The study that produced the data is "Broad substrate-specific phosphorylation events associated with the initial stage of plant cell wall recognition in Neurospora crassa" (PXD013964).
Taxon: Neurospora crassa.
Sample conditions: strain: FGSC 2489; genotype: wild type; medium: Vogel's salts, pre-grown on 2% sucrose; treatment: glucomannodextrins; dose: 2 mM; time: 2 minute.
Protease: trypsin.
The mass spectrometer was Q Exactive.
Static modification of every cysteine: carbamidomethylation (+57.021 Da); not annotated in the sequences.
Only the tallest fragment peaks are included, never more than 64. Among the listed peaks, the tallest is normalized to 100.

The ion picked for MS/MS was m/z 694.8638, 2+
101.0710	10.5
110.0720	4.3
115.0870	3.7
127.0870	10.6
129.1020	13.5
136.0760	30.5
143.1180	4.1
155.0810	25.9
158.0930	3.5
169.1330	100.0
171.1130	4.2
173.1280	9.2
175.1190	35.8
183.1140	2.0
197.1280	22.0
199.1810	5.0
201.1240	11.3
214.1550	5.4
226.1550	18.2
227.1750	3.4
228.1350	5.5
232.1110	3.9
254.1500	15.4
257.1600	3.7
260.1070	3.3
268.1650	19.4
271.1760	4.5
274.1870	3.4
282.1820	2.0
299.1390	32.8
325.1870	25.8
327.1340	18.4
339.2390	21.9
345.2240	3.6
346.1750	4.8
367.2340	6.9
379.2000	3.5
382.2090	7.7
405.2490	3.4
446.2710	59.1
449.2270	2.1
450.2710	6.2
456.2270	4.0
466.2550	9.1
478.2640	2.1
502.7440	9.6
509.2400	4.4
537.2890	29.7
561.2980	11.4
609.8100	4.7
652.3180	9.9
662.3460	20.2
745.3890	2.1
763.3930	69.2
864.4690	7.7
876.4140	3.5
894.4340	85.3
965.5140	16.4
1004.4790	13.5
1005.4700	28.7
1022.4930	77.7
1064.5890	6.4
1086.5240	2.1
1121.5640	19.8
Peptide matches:
  LGPVQMTTDTAVR, 99%
Calculated mass: 1387.7129 Da | Share of listed intensity explained: 73% | Bonds covered: 11 of 12 | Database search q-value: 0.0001 | Protein's organism: Neurospora crassa | Measured neutral mass: 1387.713 Da
Fragment annotation: 169.1330 [internal PV-CO] | 894.4340 [y8] | 1022.4930 [y9] | 763.3930 [y7] | 446.2710 [y4] | 175.1190 [y1] | 1005.4700 [y9-NH3] | 155.0810 [internal GP] | 325.1870 [internal PVQ] | 197.1280 [internal PV] | 339.2390 [a4] | 662.3460 [y6] | 1121.5640 [y10] | 268.1650 [b3] | 254.1500 [internal GPV] | 1004.4790 [y9-H2O] | 561.2980 [y5] | 127.0870 [internal GP-CO] | 101.0710 [imm. Q] | 502.7440 [y9-H2O²⁺] | 382.2090 [internal GPVQ] | 367.2340 [b4] | 228.1350 [internal VQ] | 609.8100 [y11²⁺] | 171.1130 [b2] | 143.1180 [a2] | 456.2270 [internal PVQM] | 232.1110 [internal QM-CO] | 257.1600 [y2-NH3] | 345.2240 [y3] | 158.0930 [y1-NH3] | 274.1870 [y2] | 260.1070 [internal QM] | 478.2640 [b5-NH3] | 745.3890 [y7-H2O]